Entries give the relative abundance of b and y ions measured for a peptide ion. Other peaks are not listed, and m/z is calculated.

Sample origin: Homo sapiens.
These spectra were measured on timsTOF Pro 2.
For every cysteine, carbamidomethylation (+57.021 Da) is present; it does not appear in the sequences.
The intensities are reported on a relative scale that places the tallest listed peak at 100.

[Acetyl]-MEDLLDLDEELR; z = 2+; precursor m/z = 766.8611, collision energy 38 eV
[
(303.10,65) b2;
(418.13,71) b3;
(531.21,32) b4;
(644.30,15) b5;
(661.32,31) y5;
(774.40,100) y6;
(889.43,69) y7;
(1002.51,50) y8;
(1230.62,29) y10
]

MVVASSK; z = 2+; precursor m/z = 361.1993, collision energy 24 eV
[
(234.14,19) y2;
(321.18,55) y3;
(392.21,47) y4;
(491.28,100) y5;
(590.35,30) y6
]

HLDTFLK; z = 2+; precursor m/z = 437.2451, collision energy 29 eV
[
(251.15,55) b2;
(260.20,22) y2;
(366.18,67) b3;
(407.27,7) y3;
(467.22,100) b4;
(508.31,18) y4;
(614.29,74) b5;
(623.34,23) y5;
(727.38,11) b6;
(736.42,34) y6
]

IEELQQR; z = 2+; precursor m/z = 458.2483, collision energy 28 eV
[
(243.13,15) b2;
(303.18,27) y2;
(372.18,27) b3;
(431.24,45) y3;
(485.26,8) b4;
(544.32,83) y4;
(673.36,100) y5;
(802.41,71) y6
]

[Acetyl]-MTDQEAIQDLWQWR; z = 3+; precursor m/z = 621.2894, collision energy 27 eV
[
(361.20,100) y2;
(489.26,67) y3;
(572.80,45) y8(2+);
(675.34,60) y4;
(788.42,44) y5
]

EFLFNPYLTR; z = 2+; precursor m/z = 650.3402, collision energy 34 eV
[
(277.12,20) b2;
(389.25,26) y3;
(390.20,13) b3;
(537.27,11) b4;
(552.31,16) y4;
(649.37,100) y5;
(651.31,20) b5;
(763.41,72) y6;
(910.48,29) y7;
(1023.56,17) y8
]

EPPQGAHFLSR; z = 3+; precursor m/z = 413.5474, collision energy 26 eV
[
(330.18,94) y5(2+);
(365.70,14) y6(2+);
(375.24,38) y3;
(394.21,77) y7(2+);
(458.24,100) y8(2+);
(489.25,79) b9(2+);
(506.77,93) y9(2+);
(522.30,55) y4;
(659.36,62) y5;
(730.40,14) y6;
(787.42,34) y7;
(915.48,65) y8
]

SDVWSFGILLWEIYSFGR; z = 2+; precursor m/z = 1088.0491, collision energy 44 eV
[
(302.13,100) b3;
(466.24,32) y4;
(488.21,92) b4;
(575.25,68) b5;
(629.30,76) y5;
(722.31,61) b6;
(742.39,55) y6;
(779.34,61) b7;
(892.42,61) b8;
(1057.51,26) y8;
(1118.59,26) b10;
(1170.59,92) y9;
(1283.68,89) y10;
(1396.76,97) y11
]

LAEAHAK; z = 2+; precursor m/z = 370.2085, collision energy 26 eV
[
(218.15,100) y2;
(355.21,52) y3;
(426.25,68) y4;
(555.29,51) y5;
(626.33,93) y6
]

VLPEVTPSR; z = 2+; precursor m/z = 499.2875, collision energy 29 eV
[
(213.16,17) b2;
(359.20,25) y3;
(460.25,52) y4;
(559.32,100) y5;
(688.36,99) y6;
(785.42,94) y7
]